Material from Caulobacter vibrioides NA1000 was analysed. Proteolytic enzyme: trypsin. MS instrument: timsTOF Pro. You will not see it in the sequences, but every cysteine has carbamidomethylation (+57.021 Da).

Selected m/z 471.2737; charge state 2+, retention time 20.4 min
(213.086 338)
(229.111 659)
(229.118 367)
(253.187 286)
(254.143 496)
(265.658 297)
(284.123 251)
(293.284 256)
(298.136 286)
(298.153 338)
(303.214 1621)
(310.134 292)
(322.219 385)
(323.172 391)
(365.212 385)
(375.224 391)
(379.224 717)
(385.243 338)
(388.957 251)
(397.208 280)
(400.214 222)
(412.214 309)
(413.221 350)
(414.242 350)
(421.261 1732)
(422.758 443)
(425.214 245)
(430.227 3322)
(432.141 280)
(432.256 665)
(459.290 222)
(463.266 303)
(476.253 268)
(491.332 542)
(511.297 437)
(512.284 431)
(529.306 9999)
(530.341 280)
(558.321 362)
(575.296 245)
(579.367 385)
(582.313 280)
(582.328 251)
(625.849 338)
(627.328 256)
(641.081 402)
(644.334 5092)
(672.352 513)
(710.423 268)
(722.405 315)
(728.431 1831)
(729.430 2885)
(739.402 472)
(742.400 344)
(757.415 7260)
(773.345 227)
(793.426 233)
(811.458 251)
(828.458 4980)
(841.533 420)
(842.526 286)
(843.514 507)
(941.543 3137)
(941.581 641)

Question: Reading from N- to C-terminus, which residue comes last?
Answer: R = arginine.

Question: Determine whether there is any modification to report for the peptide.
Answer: No modifications to list.

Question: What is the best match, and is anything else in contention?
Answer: LALDPEKR
Certainty: 0.99

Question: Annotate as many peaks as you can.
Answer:
* 303.214 = y2 +KR
* 432.256 = y3 +E
* 529.306 = y4 +P
* 644.334 = y5 +D
* 757.415 = y6 +L
* 828.458 = y7 +A
* 414.242 = y3-H2O
* 511.297 = y4-H2O
* 512.284 = y4-NH3
* 739.402 = y6-H2O
* 941.543 = parent
* 213.086 = internal DP
* 229.118 = internal LD
* 397.208 = internal ALDP

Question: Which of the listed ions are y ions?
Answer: y2, y3, y4, y5, y6 and y7.

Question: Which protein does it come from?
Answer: NADP-dependent malic enzyme (CCNA_03663, A0A0H3CFK2), residues 679 to 686.

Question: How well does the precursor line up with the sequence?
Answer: The error is -1.4 ppm relative to the theoretical m/z of 471.2744.